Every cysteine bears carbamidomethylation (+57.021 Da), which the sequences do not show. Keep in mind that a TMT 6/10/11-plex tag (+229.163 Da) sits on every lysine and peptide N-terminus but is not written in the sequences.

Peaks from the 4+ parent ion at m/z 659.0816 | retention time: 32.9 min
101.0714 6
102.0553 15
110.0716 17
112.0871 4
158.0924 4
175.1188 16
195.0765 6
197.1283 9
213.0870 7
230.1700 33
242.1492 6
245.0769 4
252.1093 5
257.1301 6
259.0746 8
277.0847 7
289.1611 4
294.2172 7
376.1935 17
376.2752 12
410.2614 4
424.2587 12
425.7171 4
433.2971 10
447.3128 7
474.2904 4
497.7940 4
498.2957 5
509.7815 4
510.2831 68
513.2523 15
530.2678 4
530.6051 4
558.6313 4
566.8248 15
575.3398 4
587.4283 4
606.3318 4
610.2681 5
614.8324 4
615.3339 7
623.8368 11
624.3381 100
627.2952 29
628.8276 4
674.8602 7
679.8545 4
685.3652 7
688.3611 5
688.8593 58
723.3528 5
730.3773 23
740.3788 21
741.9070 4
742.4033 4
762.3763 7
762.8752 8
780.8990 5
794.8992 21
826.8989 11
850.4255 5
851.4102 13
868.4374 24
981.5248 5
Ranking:
1) KMEGDLN[Deamidated]EM[Oxidation]EIQLNHSNR (very strong)
Mods: deamidation on N7 and oxidation on M9
Chemical formula: C103[13C]8H183N29[15N]2O38S2
Calculated monoisotopic mass: 2632.2991 Da
Explained intensity: 76%
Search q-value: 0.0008
Observed mass: 2632.297 Da
Order not shown by the fragments: M2-E3, G4-D5
Annotation: 624.3381 = b7²⁺, 510.2831 = b5²⁺, 688.8593 = b8²⁺, 230.1700 = tag ion, 627.2952 = y5, 868.4374 = y7, 740.3788 = y6, 376.1935 = y3, 110.0716 = Imm-H, 175.1188 = y1, 566.8248 = b6²⁺, 102.0553 = Imm-E, 513.2523 = y4, 851.4102 = y7-NH3, 424.2587 = b3²⁺, 826.8989 = b10²⁺, 259.0746 = internal-EM[Oxidation]-H2O, 762.8752 = b9²⁺ iso1, 762.3763 = b9²⁺, 294.2172 = b1²⁺, 615.3339 = b7-H2O²⁺, 277.0847 = internal-EM[Oxidation], 101.0714 = Imm-Q, 257.1301 = y4²⁺, 242.1492 = internal-IQ, 610.2681 = y5-NH3, 850.4255 = y7-H2O, 252.1093 = internal-NH, 981.5248 = y8, 723.3528 = y6-NH3, 679.8545 = b8-H2O²⁺, 289.1611 = y2, 425.7171 = y7-H2O²⁺, 587.4283 = b1, 112.0871 = Imm-R-NH3, 245.0769 = internal-N[Deamidated]E, 158.0924 = y1-NH3

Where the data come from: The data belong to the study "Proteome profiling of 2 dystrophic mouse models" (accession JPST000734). The sample derives from Mus musculus. Muscle cryosections lysed in SDS, filter-aided digestion with trypsin, TMT10plex labelling, IPG-IEF pH 3.7-4.9 peptide fractionation; nanoLC C18 with DMSO/formic acid gradient, Q Exactive data-dependent top-5 HCD. Experimental condition: strain: C57BL/6 background; material: tibialis anterior muscle; health: mixed: healthy and Duchenne muscular dystrophy models; multiplexed genotypes: wild type, mdx, mdx52 (3 mice each); fraction: IEF fraction 58. Digestion protease: trypsin. MS instrument: Q Exactive | fragmentation: HCD.